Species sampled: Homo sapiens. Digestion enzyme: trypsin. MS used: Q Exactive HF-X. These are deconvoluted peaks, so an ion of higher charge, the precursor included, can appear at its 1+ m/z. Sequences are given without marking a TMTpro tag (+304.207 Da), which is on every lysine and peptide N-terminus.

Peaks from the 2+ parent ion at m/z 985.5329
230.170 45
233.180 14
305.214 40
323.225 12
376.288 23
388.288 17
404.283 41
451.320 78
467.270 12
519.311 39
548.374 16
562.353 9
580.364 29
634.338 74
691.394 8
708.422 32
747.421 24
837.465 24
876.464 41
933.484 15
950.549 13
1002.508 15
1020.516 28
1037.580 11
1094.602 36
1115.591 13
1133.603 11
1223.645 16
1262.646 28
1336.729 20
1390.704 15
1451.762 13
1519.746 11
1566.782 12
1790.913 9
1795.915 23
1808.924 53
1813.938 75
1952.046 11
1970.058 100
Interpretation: VDDLEGSLEQEK - 0.99
Mods: only the fixed ones | Calculated monoisotopic mass: 1969.0501 Da | Precursor error: +0.6 ppm | Intensity explained: 74% | Bonds covered: 11 of 11 | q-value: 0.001 | Precursor neutral mass: 1969.051 Da | Stretches of unproven order: none
Matched peaks: 305.214: tag ion, 376.288: a1, 404.283: b1, 451.320: y1, 519.311: b2, 562.353: y2-H2O, 580.364: y2, 634.338: b3, 691.394: y3-NH3, 708.422: y3, 747.421: b4, 837.465: y4, 876.464: b5, 933.484: b6, 950.549: y5, 1002.508: b7-H2O, 1020.516: b7, 1037.580: y6, 1094.602: y7, 1115.591: b8-H2O, 1133.603: b8, 1223.645: y8, 1262.646: b9, 1336.729: y9, 1390.704: b10, 1451.762: y10, 1519.746: b11, 1566.782: y11, 1970.058: precursor